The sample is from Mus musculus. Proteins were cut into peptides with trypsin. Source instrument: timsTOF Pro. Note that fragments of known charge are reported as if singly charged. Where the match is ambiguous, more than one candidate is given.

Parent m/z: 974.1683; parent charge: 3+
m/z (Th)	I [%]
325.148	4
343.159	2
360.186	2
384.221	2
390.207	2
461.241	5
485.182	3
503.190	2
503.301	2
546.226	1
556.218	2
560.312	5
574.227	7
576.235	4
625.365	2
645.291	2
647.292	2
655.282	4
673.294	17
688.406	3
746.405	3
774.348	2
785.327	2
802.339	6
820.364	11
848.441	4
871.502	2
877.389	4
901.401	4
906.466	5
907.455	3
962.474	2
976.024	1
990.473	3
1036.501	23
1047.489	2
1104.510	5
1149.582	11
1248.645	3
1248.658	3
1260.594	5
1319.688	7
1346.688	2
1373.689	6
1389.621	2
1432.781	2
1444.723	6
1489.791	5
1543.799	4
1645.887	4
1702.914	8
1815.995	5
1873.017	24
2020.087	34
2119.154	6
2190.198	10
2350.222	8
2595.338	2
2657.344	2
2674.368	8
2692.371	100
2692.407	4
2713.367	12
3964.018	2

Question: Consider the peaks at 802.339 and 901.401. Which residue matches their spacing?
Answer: A residue mass of 99.068, that of valine (V), matches the observed gap of 99.062.

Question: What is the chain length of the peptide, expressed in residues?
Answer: It has 30 residues.

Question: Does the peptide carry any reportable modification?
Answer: Yes, the peptide carries carbamidomethylation on C7 and carbamidomethylation on C23.

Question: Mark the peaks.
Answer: 390.21 -> y4+, 461.24 -> y5+, 560.31 -> y6+, 688.41 -> y7+, 848.44 -> y8+, 1036.50 -> y10+, 1149.58 -> y11+, 1248.66 -> y12+, 1319.69 -> y13+, 1432.78 -> y14+, 1489.79 -> y15+, 1645.89 -> y17+, 1702.91 -> y18+, 1816.00 -> y19+, 1873.02 -> y20+, 2020.09 -> y21+, 2119.15 -> y22+, 2190.20 -> y23+, 2350.22 -> y24+, 2595.34 -> y27+, 2692.37 -> y28+, 1346.69 -> y28++, 802.34 -> b8+, 901.40 -> b9+, 1373.69 -> b29++, 2674.37 -> y28-H2O+, 774.35 -> a8+, 343.16 -> PGST internal, 503.19 -> PGSTC(cam) internal, 574.23 -> PGSTC(cam)A internal

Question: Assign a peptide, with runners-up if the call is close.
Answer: VEPGSTC(cam)AVFGLGGVGLAVIMGC(cam)KVAGASR
Confidence: confident

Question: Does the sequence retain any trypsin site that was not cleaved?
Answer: Count: 1. Location: after K24.